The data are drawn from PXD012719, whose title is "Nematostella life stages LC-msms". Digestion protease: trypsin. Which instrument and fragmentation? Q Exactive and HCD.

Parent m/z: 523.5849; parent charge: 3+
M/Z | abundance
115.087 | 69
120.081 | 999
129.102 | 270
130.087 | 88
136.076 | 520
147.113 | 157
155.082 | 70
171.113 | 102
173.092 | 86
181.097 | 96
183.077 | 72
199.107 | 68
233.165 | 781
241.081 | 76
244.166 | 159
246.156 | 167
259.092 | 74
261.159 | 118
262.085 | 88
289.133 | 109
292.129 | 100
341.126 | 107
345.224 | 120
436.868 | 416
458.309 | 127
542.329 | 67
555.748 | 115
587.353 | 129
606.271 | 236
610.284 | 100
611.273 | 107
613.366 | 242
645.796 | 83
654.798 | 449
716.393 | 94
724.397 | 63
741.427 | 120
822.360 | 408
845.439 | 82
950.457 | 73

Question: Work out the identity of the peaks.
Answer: 147.113 (y1+); 610.284 (y5+); 822.360 (y7+); 950.457 (y8+); 555.748 (y9++); 606.271 (y10++); 654.798 (y11++); 436.868 (y11+++); 261.159 (b2+); 129.102 (y1-H2O+); 130.087 (y1-NH3+); 645.796 (y11-H2O++); 233.165 (a2+); 171.113 (int(PT-CO)); 181.097 (int(PT-H2O)); 199.107 (int(PT)); 262.085 (int(TC(cam))); 289.133 (int(C(cam)K)); 120.081 (imm. F); 136.076 (imm. Y)

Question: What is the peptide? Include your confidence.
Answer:
1. FLPTC(cam)KPDGNYEK (confidence 99%)